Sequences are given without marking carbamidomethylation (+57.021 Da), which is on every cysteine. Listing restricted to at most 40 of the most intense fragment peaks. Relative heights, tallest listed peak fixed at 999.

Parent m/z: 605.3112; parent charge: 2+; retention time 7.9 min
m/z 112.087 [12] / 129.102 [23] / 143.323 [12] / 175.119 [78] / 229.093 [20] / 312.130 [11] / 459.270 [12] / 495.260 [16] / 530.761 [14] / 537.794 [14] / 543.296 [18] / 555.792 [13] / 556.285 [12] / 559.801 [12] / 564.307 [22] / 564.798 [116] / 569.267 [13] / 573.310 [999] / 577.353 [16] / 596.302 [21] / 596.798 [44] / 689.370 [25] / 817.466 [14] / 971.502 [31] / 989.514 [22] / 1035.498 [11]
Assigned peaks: y1 175.119, y4 577.353, b3 229.093, b9 1035.498, y5-NH3 689.370, y6-NH3 817.466, b4-CH4SO 312.130, b6-CH4SO 569.267, b9-CH4SO 971.502, precursor-CH4SO++ 573.310, precursor-H2O++ 596.302, precursor-NH3++ 596.798, R-NH3 immonium 112.087
Sequences that fit:
- GGNM[Oxidation]KEVFRR: 90%
Mods: oxidation on M4 | Explained intensity: 81% | Bonds covered: 3 of 9 | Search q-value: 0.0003 | From protein: Creatine kinase M-type (CKM, P06732) | Residues: 243-252 | Organism: Homo sapiens | Neutral mass: 1208.608 Da | Stretches of unproven order: G1-N3, M4-E6, V7-R9

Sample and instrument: The sample derives from Homo sapiens. Recorded for this sample: material: right atrium biopsy; clinical group: mitral valve regurgitation; fraction: 3. The proteins were cleaved with trypsin. Setup: Q Exactive, HCD.